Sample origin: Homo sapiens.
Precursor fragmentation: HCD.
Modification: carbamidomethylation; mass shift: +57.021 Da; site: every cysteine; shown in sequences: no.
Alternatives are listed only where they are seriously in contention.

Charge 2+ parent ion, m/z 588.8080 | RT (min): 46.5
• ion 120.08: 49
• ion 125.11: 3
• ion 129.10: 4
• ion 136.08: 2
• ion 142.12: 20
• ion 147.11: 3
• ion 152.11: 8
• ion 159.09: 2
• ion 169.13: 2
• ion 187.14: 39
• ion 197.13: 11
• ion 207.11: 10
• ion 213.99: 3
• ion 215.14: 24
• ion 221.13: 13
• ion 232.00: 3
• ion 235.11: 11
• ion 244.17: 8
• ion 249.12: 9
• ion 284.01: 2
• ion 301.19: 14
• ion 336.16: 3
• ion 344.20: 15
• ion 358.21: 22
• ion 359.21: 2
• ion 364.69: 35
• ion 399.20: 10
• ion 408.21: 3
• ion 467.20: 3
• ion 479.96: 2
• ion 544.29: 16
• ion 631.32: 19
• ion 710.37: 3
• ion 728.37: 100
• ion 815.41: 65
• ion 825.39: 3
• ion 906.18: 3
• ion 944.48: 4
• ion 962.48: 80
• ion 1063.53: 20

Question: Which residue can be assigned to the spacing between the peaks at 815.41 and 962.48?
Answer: The observed gap, 147.07, agrees with the residue mass of phenylalanine (F), 147.07.

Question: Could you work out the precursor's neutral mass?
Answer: M = (m/z − 1.00728) × 2 = 1175.601 Da.

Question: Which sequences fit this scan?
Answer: LTFSPSWGGPK
Confidence: almost certain, 99%

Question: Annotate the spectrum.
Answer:
imm. F 120.08
y1-18 129.10
y1 147.11
imm. W 159.09
a2 187.14
b2-18 197.13
internal-FS-28 207.11
b2 215.14
internal-TF-28 221.13
internal-FS 235.11
y2 244.17
internal-TF 249.12
y3 301.19
internal-TFS 336.16
b3-18 344.20
y4 358.21
y7(2+) 364.69
y8-18(2+) 399.20
y8(2+) 408.21
y5 544.29
y6 631.32
y7-18 710.37
y7 728.37
y8 815.41
y9-18 944.48
y9 962.48
y10 1063.53